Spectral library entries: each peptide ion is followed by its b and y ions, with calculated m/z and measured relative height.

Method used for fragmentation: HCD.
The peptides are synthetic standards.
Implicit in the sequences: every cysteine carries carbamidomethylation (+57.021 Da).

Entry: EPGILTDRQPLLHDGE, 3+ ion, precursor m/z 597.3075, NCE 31
148.060 260 y(1)
205.082 20 y(2)
227.103 140 b(2)
284.124 10 b(3)
320.109 20 y(3)
390.698 50 y(7)(2+)
457.168 280 y(4)
532.778 70 y(9)(2+)
554.293 90 b(10)(2+)
570.252 110 y(5)
590.291 120 y(10)(2+)
640.815 569 y(11)(2+)
683.336 20 y(6)
697.357 999 y(12)(2+)
753.899 30 y(13)(2+)
780.389 110 y(7)
782.410 210 y(14)(2+)
821.931 20 b(15)(2+)

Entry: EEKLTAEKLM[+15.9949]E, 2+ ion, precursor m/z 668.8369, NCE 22
148.060 110 y(1)
259.092 50 b(2)
295.096 270 y(2)
387.187 150 b(3)
408.180 150 y(3)
500.271 430 b(4)
521.793 60 b(9)(2+)
536.275 260 y(4)
539.794 769 y(9)(2+)
595.310 619 b(10)(2+)
601.319 190 b(5)
604.316 699 y(10)(2+)
665.317 210 y(5)
672.356 130 b(6)
736.355 450 y(6)
801.399 100 b(7)
837.402 999 y(7)
929.494 110 b(8)
950.486 589 y(8)
1042.578 210 b(9)

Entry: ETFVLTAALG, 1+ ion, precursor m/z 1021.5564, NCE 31
231.098 140 b(2)
378.166 999 b(3)
477.234 819 b(4)
590.318 270 b(5)
691.366 180 b(6)
762.403 250 b(7)
833.440 330 b(8)

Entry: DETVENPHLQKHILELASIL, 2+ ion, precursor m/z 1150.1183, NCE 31
245.077 128 b(2)
245.186 26 y(2)
346.124 384 b(3)
445.193 179 b(4)
574.235 205 b(5)
688.278 128 b(6)
714.847 102 b(12)(2+)
758.466 26 y(7)
806.483 26 y(14)(2+)
827.931 256 b(14)(2+)
863.504 51 y(15)(2+)
892.452 743 b(15)(2+)
922.390 154 b(8)
948.994 819 b(16)(2+)
984.513 999 b(17)(2+)
1008.609 51 y(9)
1028.029 794 b(18)(2+)
1035.474 179 b(9)
1084.571 461 b(19)(2+)
1092.605 282 y(19)(2+)
1136.704 26 y(10)
1163.533 128 b(10)
1291.628 51 b(11)